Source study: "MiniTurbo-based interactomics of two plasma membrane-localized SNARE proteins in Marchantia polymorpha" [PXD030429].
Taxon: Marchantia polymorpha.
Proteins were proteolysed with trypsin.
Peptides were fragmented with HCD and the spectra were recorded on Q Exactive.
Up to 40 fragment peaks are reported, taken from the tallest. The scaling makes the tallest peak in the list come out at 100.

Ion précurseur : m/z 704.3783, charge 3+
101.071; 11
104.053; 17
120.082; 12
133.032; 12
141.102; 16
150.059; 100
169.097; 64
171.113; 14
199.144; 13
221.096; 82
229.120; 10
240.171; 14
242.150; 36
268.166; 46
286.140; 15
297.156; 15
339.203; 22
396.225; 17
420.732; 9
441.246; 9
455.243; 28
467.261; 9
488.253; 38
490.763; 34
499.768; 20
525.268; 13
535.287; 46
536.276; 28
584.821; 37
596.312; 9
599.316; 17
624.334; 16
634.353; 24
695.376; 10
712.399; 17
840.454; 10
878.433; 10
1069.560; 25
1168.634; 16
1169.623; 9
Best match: LQAQSALQSAAVVVEGAPAVAM
Probability: 90%
Could also be: none close
Formula: C91H155N25O30S; Bonds covered: 10 of 21; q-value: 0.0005; Neutral mass: 2110.113 Da; Residues whose order the peaks leave open: L1-Q2, A3-Q4, S5-A6, S9-A11, V13-A17, P18-V20
What each peak is: 150.059 [y1]; 221.096 [y2]; 488.253 [y5]; 242.150 [b2]; 441.246 [b4]; 599.316 [b6]; 712.399 [b7]; 840.454 [b8]; 1069.560 [b11]; 1168.634 [b12]; 695.376 [b7-NH3]; 268.166 [PAV internal]; 286.140 [VEG internal]; 297.156 [GAPA internal]; 339.203 [APAV internal]; 101.071 [imm(Q)]; 104.053 [imm(M)]